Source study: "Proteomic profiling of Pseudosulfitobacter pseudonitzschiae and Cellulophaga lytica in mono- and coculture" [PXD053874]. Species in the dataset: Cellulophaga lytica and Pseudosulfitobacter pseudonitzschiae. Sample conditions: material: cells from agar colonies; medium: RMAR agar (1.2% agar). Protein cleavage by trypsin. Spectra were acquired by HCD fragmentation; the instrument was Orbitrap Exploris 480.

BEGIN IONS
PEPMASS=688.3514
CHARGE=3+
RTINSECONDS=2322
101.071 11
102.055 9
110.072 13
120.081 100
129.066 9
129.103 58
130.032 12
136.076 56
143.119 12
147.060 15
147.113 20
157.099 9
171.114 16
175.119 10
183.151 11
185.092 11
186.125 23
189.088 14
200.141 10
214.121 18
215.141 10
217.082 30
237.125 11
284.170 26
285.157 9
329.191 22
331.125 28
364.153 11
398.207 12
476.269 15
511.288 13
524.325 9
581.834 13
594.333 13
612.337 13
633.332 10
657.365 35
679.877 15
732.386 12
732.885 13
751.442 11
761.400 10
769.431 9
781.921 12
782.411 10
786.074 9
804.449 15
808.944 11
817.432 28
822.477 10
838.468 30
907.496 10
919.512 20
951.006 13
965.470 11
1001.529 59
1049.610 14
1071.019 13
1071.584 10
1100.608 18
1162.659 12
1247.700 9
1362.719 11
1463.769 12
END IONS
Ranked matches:
- TDNVAVTDFVYSSELFKK - 0.99
PTMs: none
Formula: C94H143N21O31
Theoretical neutral mass: 2062.0259 Da
Error: +3.1 ppm
Intensity explained: 49%
Backbone bonds with an ion: 12 of 17
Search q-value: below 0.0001
Source protein: Sulfate-transporting ATPase (Celly_2078, F0REC4)
Species: Cellulophaga lytica
Measured neutral mass: 2062.032 Da
What each peak is:
mz,ion
102.06,immonium E
120.08,immonium F
129.10,y(1)-H2O
136.08,immonium Y
147.11,y(1)
189.09,a(2)
217.08,b(2)
285.16,NVA internal
331.13,b(3)
364.15,TDF internal
732.39,y(12)^2
732.89,y(12)^2+i
751.44,y(6)
781.92,y(13)^2
817.43,y(14)^2
838.47,y(7)
1001.53,y(8)
1100.61,y(9)
1247.70,y(10)
1362.72,y(11)
1463.77,y(12)